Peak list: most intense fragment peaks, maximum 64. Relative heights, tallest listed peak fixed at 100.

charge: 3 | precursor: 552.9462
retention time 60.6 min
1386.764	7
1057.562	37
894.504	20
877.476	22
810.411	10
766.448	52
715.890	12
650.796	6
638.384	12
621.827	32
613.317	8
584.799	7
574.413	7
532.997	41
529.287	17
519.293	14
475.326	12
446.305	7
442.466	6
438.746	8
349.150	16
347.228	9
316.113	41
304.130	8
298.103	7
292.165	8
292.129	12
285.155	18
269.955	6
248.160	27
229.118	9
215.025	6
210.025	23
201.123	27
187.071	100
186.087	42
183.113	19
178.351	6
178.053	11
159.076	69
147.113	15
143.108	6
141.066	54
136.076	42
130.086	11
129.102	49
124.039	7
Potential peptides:
#1 GEEVGQYQGAYKVTK [99%]
Elemental formula: C73H113N19O25
Monoisotopic mass: 1655.8155 Da
Cleavages seen: 11 of 14
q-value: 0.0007
Observed mass: 1655.817 Da
Specificity: one end was not made by the enzyme
Residues whose order the peaks leave open: G1-E2, G5-Q6, G9-A10
Peak labels: 187.071: b2; 159.076: a2; 766.448: y7; 129.102: y1-H2O; 186.087: internal-GQ; 136.076: Y immonium; 316.113: b3; 1057.562: y9; 621.827: y11^2; 248.160: y2; 201.123: internal-VT; 877.476: y8-NH3; 894.504: y8; 183.113: internal-VT-H2O; 285.155: internal-VGQ; 529.287: y9^2; 349.150: internal-GQY; 147.113: y1; 475.326: y4; 638.384: y5; 292.129: internal-QY; 130.086: y1-NH3; 229.118: internal-EV; 347.228: y3; 613.317: y11-NH3^2; 438.746: y8-H2O^2; 292.165: internal-YK; 584.799: y10-NH3^2; 298.103: b3-H2O

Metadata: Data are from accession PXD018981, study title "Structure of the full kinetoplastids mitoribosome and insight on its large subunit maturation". Species in the dataset: Leishmania tarentolae and Trypanosoma cruzi cruzi. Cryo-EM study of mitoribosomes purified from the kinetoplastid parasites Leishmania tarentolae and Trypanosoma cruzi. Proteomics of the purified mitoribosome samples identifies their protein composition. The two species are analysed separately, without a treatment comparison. Proteolysis was carried out with trypsin. These spectra were measured on Q Exactive.